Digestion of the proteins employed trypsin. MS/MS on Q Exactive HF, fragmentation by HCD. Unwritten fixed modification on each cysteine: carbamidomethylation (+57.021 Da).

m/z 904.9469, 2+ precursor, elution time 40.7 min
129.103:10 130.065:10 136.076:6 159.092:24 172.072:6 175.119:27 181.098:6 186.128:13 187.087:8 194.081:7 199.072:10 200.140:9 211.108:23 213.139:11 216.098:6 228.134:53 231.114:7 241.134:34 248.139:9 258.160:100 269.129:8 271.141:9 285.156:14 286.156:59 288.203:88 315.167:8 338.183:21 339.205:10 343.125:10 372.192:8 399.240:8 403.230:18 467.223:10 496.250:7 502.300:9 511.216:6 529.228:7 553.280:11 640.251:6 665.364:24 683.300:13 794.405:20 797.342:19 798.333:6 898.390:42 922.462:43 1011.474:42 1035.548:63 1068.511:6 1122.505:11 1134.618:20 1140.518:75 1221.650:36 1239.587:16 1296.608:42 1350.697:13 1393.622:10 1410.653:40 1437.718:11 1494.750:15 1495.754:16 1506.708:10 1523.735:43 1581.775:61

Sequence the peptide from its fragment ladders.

The neutral mass of the precursor (m/z 904.9469, 2+) is 1807.879 Da.

y ions in order from the C-terminus, measured from water plus a proton (19.018):
y1 175.119: +156.101 = R
y2 338.183: +163.064 = Y
y3 467.223: +129.040 = E
y5 683.300: +216.077 = a gap that may be D + T, or E + S (this step gives no order)
y6 797.342: +114.042 = N
y7 898.390: +101.048 = T
y8 1011.474: +113.084 = L/I
y9 1140.518: +129.044 = E
y10 1239.587: +99.069 = V
y11 1296.608: +57.021 = G
y12 1410.653: +114.045 = N
y13 1523.735: +113.082 = L/I
MH+ minus the last y ion: 285.15 = a gap that may be E + R, or V + W (this step gives no order)

Stepping through the b ions from the N-terminus, beginning from a proton (1.007):
b2 286.156: +285.149 = a gap that may be E + R, or V + W (this step gives no order)
b3 399.240: +113.084 = L/I

These singly charged ions give only part of the sequence: <gap 285.149>LNGVELTN<gap 216.077>EYR. L stands for leucine or isoleucine, which have the same mass.

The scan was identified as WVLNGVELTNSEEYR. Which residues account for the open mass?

- WV: calculated 285.148, observed 285.149
- SE: calculated 216.075, observed 216.077
The whole peptide comes to 1807.874 Da, against 1807.879 measured.

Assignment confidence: firm
Assignments:
  136.076 immonium Y
  159.092 immonium W
  172.072 internal NG
  175.119 y1
  200.140 internal LN-CO
  216.098 internal TN
  228.134 internal LN
  258.160 a2
  271.141 internal NGV
  285.156 internal LNG
  286.156 b2
  338.183 y2
  399.240 b3
  467.223 y3
  553.280 b5-NH3
  683.300 y5
  797.342 y6
  898.390 y7
  1011.474 y8
  1122.505 y9-H2O
  1140.518 y9
  1239.587 y10
  1296.608 y11
  1393.622 y12-NH3
  1410.653 y12
  1506.708 y13-NH3
  1523.735 y13